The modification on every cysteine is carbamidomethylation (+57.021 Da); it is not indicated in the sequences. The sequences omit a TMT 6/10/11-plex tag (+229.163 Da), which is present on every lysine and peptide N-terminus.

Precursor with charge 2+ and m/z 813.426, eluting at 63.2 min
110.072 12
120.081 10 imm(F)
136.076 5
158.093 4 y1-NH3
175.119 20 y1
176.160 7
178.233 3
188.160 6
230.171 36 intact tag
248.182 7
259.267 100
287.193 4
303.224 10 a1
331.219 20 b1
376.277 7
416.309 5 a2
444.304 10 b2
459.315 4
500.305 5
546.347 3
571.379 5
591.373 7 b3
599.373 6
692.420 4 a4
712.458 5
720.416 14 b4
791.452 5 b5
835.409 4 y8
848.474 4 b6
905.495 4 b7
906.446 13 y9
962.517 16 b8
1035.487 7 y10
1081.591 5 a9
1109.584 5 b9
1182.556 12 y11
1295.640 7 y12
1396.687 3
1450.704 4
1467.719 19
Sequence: TIFEAGGGFVQDR
Assignment confidence: confident
Mods: only the fixed ones; Monoisotopic mass: 1624.8412 Da; Intensity explained: 52%; Protein match: Deoxyadenosine/deoxycytidine kinase (dck, P37529); Protein's organism: Bacillus subtilis

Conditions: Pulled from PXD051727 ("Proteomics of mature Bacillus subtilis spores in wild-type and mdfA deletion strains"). Sampled organism(s): Bacillus subtilis PY79. The peptides result from digestion with trypsin. Measured on Orbitrap Fusion.